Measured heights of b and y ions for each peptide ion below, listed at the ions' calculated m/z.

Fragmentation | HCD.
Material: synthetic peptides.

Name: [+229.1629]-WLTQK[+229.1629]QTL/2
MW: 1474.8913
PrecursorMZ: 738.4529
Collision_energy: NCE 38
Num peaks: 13
132.102 20 y1+
416.250 999 b1+
529.334 529 b2+
558.352 430 b5++
622.382 529 b6++
630.381 320 b3+
672.906 320 b7++
718.466 340 y4+
758.440 270 b4+
846.525 240 y5+
947.572 549 y6+
1060.656 500 y7+
1115.698 40 b5+

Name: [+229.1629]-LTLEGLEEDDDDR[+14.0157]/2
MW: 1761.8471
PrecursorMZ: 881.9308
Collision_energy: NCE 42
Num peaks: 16
189.135 999 y1+
304.162 719 y2+
343.254 400 b1+
419.188 240 y3+
444.302 320 b2+
534.215 190 y4+
557.386 120 b3+
649.242 70 y5+
686.429 120 b4+
743.450 200 b5+
778.285 40 y6+
856.534 70 b6+
985.577 40 b7+
1077.433 80 y9+
1206.476 30 y10+
1319.560 30 y11+

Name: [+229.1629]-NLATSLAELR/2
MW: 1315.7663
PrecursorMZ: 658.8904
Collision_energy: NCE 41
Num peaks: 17
175.119 789 y1+
288.203 999 y2+
344.213 659 b1+
417.246 40 y3+
457.297 360 b2+
488.283 70 y4+
528.334 350 b3+
601.367 80 y5+
629.382 240 b4+
688.399 140 y6+
716.414 519 b5+
789.446 140 y7+
829.498 250 b6+
860.484 250 y8+
900.535 270 b7+
973.568 170 y9+
1029.578 180 b8+

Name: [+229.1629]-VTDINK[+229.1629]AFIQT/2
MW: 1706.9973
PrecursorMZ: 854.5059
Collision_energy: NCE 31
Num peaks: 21
248.124 60 y2+
329.239 290 b1+
361.208 20 y3+
430.286 70 b2+
545.313 539 b3+
565.353 190 b6++
600.871 370 b7++
658.397 90 b4+
674.405 909 b8++
730.948 999 b9++
772.440 80 b5+
794.977 979 b10++
936.572 140 y6+
1050.615 70 y7+
1129.698 30 b6+
1163.699 180 y8+
1200.735 40 b7+
1278.725 40 y9+
1347.804 40 b8+
1379.773 120 y10+
1460.888 30 b9+

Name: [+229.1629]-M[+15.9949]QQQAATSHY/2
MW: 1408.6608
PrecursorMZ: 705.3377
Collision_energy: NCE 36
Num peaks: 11
319.140 999 y2+
406.172 170 y3+
505.264 130 b2+
507.220 120 y4+
633.323 250 b3+
649.294 110 y6+
761.381 190 b4+
832.418 300 b5+
903.456 320 b6+
1004.503 330 b7+
1091.535 270 b8+

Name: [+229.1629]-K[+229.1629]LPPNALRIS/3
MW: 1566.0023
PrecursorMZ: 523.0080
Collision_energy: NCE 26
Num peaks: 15
106.050 30 y1+
219.134 40 y2+
294.218 200 b1++
350.760 999 b2++
385.730 40 y7++
399.286 130 b3++
434.256 450 y8++
504.834 100 b5++
540.352 190 b6++
587.428 60 b1+
596.895 40 b7++
700.512 150 b2+
770.452 160 y7+
867.505 350 y8+
980.589 40 y9+

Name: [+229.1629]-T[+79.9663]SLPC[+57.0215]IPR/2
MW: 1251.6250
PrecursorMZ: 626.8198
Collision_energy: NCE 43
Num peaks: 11
175.119 450 y1+
272.172 719 y2+
321.673 110 y5++
385.256 140 y3+
411.184 90 b1+
498.216 90 b2+
545.286 100 y4+
611.300 300 b3+
642.339 999 y5+
755.423 110 y6+
842.455 330 y7+

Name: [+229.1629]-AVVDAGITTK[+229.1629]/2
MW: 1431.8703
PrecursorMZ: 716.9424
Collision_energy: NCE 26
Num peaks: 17
301.207 350 b1+
376.276 300 y1+
400.276 480 b2+
477.323 150 y2+
499.344 340 b3+
578.371 360 y3+
614.371 999 b4+
685.408 260 b5+
691.455 110 y4+
742.430 180 b6+
748.477 290 y5+
819.514 949 y6+
855.514 290 b7+
934.541 410 y7+
956.561 110 b8+
1033.609 480 y8+
1132.677 260 y9+

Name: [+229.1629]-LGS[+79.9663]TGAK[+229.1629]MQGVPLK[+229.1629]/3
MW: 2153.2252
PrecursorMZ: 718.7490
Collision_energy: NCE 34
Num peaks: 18
293.710 40 y3++
343.254 140 b1+
376.276 270 y1+
400.276 50 b2+
489.360 30 y2+
577.323 130 b7++
586.413 999 y3+
642.843 70 b8++
679.933 80 y8++
706.872 140 b9++
715.452 80 y9++
735.383 110 b10++
742.502 140 y5+
743.963 90 y10++
784.917 340 b11++
794.486 230 y11++
870.561 60 y6+
1001.602 50 y7+

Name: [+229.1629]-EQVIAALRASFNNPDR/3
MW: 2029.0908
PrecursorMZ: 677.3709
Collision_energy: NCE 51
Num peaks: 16
175.119 999 y1+
290.146 30 y2+
359.213 400 b1+
387.199 140 y3+
487.271 629 b2+
501.242 30 y4+
555.845 10 b8++
586.340 430 b3+
615.284 20 y5+
699.424 170 b4+
762.353 20 y6+
765.435 10 b12++
770.461 130 b5+
841.498 60 b6+
849.385 20 y7+
920.422 30 y8+